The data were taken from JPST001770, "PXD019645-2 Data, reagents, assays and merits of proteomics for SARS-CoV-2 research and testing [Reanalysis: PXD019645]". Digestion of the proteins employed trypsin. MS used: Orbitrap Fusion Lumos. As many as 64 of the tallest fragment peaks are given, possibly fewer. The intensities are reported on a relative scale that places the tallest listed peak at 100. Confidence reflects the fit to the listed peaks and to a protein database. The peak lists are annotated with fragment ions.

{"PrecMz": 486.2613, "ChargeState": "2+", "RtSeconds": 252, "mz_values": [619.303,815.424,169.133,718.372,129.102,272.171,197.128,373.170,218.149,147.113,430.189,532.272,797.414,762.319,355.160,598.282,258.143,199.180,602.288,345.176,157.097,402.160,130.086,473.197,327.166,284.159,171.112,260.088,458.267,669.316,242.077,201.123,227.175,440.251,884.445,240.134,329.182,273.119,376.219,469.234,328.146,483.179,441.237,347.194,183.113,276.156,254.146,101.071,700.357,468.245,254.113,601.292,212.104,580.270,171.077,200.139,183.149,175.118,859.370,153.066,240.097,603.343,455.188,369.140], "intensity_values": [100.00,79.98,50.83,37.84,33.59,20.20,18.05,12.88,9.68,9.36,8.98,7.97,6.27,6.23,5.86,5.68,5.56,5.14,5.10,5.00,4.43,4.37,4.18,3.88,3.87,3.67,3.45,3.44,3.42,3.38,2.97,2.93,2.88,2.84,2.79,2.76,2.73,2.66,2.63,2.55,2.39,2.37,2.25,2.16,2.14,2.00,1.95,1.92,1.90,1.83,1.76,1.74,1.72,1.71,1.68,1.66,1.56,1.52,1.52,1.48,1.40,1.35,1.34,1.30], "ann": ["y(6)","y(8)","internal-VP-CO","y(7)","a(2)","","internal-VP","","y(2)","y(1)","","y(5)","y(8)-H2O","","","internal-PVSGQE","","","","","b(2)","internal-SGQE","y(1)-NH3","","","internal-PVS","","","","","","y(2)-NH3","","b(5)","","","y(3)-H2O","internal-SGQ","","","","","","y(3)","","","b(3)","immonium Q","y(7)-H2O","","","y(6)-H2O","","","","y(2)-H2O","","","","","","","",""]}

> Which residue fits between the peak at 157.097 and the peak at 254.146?
Spacing 97.049 -> proline (P), residue mass 97.053.

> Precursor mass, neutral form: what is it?
970.508 Da, which is the difference m/z − 1.00728 multiplied by 2.

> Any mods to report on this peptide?
No, none.

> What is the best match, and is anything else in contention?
{"GVPVSGQEAK": "99%"}